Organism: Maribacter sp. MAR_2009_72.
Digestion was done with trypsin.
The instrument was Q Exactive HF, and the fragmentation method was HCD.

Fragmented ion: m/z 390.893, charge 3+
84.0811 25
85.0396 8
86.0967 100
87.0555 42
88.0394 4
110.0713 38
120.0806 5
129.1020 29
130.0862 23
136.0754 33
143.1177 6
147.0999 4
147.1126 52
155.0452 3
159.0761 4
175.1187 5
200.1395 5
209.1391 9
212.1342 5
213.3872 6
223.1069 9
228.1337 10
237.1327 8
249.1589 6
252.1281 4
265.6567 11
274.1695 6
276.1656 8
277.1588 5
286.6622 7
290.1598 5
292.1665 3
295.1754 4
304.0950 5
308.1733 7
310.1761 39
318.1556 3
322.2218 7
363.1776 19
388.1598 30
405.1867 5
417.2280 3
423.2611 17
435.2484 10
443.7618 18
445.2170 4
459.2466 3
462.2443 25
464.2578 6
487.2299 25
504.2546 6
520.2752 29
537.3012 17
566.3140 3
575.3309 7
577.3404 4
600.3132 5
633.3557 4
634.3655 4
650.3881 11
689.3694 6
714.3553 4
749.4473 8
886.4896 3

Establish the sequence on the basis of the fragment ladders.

Precursor m/z = 390.893, charge = 3+, neutral mass = 1169.657 Da.

y ladder as read from the C-terminus, with water plus a proton (19.018) as the base:
y1 147.1126: +128.0948 = K
y2 310.1761: +163.0635 = Y
y3 423.2611: +113.0850 = L/I
y4 537.3012: +114.0401 = N
y5 650.3881: +113.0869 = L/I
y6 749.4473: +99.0592 = V
End of the y ladder to MH+: 421.22 = an open gap

Combined: [gap 421.22]VLNLYK. These steps give only the mass of each gap. L = Leu or Ile.

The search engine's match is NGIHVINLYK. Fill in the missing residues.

Gap 421.22 -> NGIH (421.207)
Total: 1169.656 Da calculated, 1169.657 Da from the precursor.

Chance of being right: 0.99
Fragment ions: {"K-NH3 immonium": 84.0811, "L/I immonium": 86.0967, "a1": 87.0555, "H immonium": 110.0713, "y1-H2O": 129.1020, "y1-NH3": 130.0862, "Y immonium": 136.0754, "y1": 147.1126, "b2-NH3": 155.0452, "IN-CO internal": 200.1395, "HV-CO internal": 209.1391, "y3++": 212.1342, "IN internal": 228.1337, "HV internal": 237.1327, "y2-H2O": 292.1665, "GIH internal": 308.1733, "y2": 310.1761, "b4-NH3": 405.1867, "y3": 423.2611, "y7-NH3++": 435.2484, "y7++": 443.7618, "b5-NH3": 504.2546, "y4-NH3": 520.2752, "y4": 537.3012, "y5-NH3": 633.3557, "b6": 634.3655, "y5": 650.3881, "y6": 749.4473}